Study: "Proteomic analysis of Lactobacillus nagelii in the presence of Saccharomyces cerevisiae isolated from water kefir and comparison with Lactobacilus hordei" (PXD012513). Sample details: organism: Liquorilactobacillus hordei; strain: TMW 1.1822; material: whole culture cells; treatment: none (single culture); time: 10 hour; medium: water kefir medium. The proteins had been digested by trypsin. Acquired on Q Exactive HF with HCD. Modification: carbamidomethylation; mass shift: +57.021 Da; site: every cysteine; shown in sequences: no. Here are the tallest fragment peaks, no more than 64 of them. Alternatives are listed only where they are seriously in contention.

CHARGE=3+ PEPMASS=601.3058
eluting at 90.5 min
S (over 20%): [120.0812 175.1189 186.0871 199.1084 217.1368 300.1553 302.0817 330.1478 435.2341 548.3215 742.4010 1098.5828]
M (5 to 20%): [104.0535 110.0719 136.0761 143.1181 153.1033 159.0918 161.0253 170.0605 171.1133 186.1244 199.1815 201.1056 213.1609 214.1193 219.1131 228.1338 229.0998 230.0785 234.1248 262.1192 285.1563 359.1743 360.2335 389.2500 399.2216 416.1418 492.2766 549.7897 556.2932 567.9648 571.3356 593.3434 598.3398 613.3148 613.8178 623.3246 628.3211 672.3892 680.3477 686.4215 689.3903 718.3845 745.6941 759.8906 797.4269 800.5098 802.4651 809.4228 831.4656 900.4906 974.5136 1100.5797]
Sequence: TPMINFN(+0.98)GALGHIPYR
Estimated confidence: 0.99
Monoisotopic mass: 1800.8981 Da | Error: -1.4 ppm | Explained intensity: 49% | Bonds covered: 10 of 15 | From protein: HAD family hydrolase (BSQ49_04750, A0A3Q8CCX1) | Location: 61-76 | Taxon: Liquorilactobacillus hordei | Residues the ladder does not order: T1-P2, G8-L10, G11-H12, P14-Y15
Assignments: 175.1189: y1; 435.2341: y3; 548.3215: y4; 742.4010: y6; 492.2766: y9^2+; 1098.5828: y10; 549.7897: y10^2+; 623.3246: y11^2+; 680.3477: y12^2+; 199.1084: b2; 330.1478: b3; 171.1133: a2; 201.1056: internal-PM-28; 228.1338: internal-IN; 229.0998: internal-PM; 234.1248: internal-NF-28; 262.1192: internal-NF; 359.1743: internal-MIN; 104.0535: imm M; 110.0719: imm H; 120.0812: imm F; 136.0761: imm Y